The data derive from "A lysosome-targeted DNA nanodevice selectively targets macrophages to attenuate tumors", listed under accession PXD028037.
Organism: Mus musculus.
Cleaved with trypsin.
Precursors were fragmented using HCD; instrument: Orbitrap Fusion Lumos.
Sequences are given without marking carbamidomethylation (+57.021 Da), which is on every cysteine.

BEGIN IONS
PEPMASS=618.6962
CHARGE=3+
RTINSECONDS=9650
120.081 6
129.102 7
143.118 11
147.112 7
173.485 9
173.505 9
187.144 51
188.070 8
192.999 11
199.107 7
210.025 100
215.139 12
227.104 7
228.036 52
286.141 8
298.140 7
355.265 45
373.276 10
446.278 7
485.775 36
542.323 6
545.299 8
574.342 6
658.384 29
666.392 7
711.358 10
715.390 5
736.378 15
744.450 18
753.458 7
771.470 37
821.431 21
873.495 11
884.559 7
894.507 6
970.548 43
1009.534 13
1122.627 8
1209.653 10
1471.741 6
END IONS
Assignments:
| m/z | ion |
|---|---|
| 147.112 | y1 |
| 446.278 | y3 |
| 574.342 | y4 |
| 744.450 | y6 |
| 873.495 | y7 |
| 970.548 | y8 |
| 485.775 | y8++ |
| 542.323 | y9++ |
| 545.299 | b5 |
| 658.384 | b6 |
| 771.470 | b7 |
| 884.559 | b8 |
| 129.102 | y1-H2O |
| 753.458 | b7-H2O |
| 711.358 | internal PEAVQW |
Suggested sequence: TKTDVLILPEAVQWIK
Certainty: very strong
Modified residues: none; Molecular formula: C87H144N20O24; Error: +0.3 ppm; Bonds covered: 9 of 15; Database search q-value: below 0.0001; Observed mass: 1853.067 Da; Residues the ladder does not order: T1-V5, A11-V12, W14-I15
Probably co-isolated: TIAVDFSLDDIYDKIK (3+), giving y5 666.392, y7 894.507, y8 1009.534, y10 1209.653, y12 1471.741